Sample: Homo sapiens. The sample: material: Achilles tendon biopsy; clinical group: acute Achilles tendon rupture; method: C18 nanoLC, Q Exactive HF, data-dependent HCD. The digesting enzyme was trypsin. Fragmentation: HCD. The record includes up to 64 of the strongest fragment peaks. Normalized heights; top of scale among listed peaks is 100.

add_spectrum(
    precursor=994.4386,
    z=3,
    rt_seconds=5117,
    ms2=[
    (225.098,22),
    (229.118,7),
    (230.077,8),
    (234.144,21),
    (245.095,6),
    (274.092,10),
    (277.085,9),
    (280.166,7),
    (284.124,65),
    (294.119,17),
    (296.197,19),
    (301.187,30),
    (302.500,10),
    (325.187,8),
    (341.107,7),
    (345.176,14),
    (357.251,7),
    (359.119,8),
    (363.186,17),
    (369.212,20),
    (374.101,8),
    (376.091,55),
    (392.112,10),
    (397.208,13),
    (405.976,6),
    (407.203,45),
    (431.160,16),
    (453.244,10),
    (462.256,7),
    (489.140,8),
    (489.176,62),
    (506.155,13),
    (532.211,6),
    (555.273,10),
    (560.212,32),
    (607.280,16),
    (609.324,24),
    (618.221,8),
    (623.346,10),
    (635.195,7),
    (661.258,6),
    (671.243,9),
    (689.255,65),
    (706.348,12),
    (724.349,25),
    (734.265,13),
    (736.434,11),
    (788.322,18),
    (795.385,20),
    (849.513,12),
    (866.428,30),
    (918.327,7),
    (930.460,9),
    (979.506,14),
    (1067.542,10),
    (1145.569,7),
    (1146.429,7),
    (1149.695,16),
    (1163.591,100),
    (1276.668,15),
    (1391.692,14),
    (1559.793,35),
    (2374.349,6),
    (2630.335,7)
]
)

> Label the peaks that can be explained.
234.144 -> y2 +SK, 363.186 -> y3 +E, 462.256 -> y4 +V, 609.324 -> y5 +F, 724.349 -> y6 +D, 795.385 -> y7 +A, 866.428 -> y8 +A, 979.506 -> y9 +L, 1163.591 -> y11 +PS, 1276.668 -> y12 +L, 1391.692 -> y13 +D, 1559.793 -> y15 +PA, 225.098 -> b2 +SH, 376.091 -> b3 +C(+47.98), 489.176 -> b4 +I, 560.212 -> b5 +A, 689.255 -> b6 +E, 788.322 -> b7 +V, 1146.429 -> b10 +END, 345.176 -> y3-H2O, 671.243 -> b6-H2O, 661.258 -> a6, 229.118 -> internal EV, 230.077 -> internal ND, 245.095 -> internal M(+15.99)P, 277.085 -> internal EM(+15.99), 284.124 -> internal PAD, 341.107 -> internal END-H2O, 359.119 -> internal END, 369.212 -> internal PSLA, 374.101 -> internal DEM(+15.99)-H2O, 392.112 -> internal DEM(+15.99), 397.208 -> internal PADL, 431.160 -> internal M(+15.99)PAD, 506.155 -> internal NDEM(+15.99), 555.273 -> internal PSLAAD

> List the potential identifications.
SHC(+47.98)IAEVENDEM(+15.99)PADLPSLAADFVESK (0.90)

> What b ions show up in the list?
b2, b3, b4, b5, b6, b7 and b10.

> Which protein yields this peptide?
Albumin (ALB, P02768), residues 311 to 337.

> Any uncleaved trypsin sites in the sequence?
No missed cleavages.